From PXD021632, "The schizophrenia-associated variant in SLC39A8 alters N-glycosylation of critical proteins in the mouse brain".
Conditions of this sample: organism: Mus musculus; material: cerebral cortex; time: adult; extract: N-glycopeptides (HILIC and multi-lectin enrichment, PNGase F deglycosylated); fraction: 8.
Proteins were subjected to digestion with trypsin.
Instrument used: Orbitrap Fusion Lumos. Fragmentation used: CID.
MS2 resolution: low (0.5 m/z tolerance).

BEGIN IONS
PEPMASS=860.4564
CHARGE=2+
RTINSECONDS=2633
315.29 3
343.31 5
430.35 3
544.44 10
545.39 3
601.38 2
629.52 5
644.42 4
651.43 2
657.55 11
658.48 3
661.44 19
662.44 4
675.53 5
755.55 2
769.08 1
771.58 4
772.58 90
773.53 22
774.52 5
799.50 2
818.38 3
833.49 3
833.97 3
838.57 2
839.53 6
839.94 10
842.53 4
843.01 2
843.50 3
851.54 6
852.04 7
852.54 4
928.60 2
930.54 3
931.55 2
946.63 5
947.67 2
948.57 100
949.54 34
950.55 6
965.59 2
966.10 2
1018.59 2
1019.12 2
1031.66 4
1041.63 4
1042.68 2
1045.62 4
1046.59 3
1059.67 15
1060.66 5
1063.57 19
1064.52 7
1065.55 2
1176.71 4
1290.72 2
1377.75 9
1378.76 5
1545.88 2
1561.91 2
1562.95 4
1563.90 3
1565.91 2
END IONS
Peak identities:
mz,ion
343.31,b1
430.35,b2
544.44,b3
545.39,b3 13C
629.52,a4
644.42,y7-NH3
657.55,b4
658.48,b4 13C
661.44,y7
662.44,y7 13C
755.55,b5-NH3
772.58,b5
773.53,b5 13C
842.53,b6-NH3
851.54,p-H2O++
928.60,b7-H2O
930.54,y10-H2O
946.63,b7
947.67,b7 13C
948.57,y10
949.54,y10 13C
1031.66,a8
1041.63,b8-H2O
1045.62,y11-H2O
1059.67,b8
1060.66,b8 13C
1063.57,y11
1064.52,y11 13C
1176.71,y12
1290.72,y13
1377.75,y14
1378.76,y14 13C
1545.88,b14
Matches:
1. (+229.16)-ISNIDSSIPSGSTGR, probability 99%
Mods: a TMT 6/10/11-plex tag on the N-terminus
Chemical formula: C68[13C]4H123N20[15N]O27
Theoretical neutral mass: 1718.9002 Da
Mass error: -1.1 ppm
Bonds covered: 8 of 14
Precursor neutral mass: 1718.898 Da
Cleavage: one end was not made by the enzyme
Order taken from the database: P9-G14